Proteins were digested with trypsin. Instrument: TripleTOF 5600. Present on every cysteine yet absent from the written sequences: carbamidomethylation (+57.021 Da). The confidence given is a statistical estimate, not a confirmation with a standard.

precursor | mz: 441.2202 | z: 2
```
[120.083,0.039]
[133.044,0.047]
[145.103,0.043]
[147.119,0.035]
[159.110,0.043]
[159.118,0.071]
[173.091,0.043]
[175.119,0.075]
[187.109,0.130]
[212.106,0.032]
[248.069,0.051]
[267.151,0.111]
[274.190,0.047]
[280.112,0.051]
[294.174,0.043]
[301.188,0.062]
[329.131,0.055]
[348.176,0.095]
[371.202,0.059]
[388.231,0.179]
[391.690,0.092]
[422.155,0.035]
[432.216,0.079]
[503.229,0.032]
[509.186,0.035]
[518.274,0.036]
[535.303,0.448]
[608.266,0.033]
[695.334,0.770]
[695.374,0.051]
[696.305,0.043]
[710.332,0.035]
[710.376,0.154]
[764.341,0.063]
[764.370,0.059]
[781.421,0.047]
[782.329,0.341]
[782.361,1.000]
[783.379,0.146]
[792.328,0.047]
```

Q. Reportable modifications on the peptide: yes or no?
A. Negative.

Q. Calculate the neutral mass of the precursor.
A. The m/z less the proton mass (1.00728), all multiplied by 2, is 880.426 Da.

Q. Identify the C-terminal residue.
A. The residue is arginine (R).

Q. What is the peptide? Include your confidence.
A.
1) VSCFNVR, 99%

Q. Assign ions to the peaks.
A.
ion	m/z
y(1)	175.119
y(2)	274.190
y(3)	388.231
y(4)	535.303
y(5)	695.334
y(5)++	348.176
y(6)	782.361
y(6)++	391.690
b(2)	187.109
y(3)-NH3	371.202
y(4)-NH3	518.274
y(6)-H2O	764.341
b(3)-H2O	329.131
a(2)	159.110
prec-H2O++	432.216
int. CFN	422.155
int. SCFN	509.186
imm. F	120.083
imm. C(cam)	133.044

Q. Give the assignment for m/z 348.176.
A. You are looking at y(5)++ at m/z 348.176, which corresponds to the last 5 residues (CFNVR), charge 2+.

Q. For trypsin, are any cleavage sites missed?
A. No, none.

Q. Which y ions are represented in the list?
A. y1, y2, y3, y4, y5 and y6.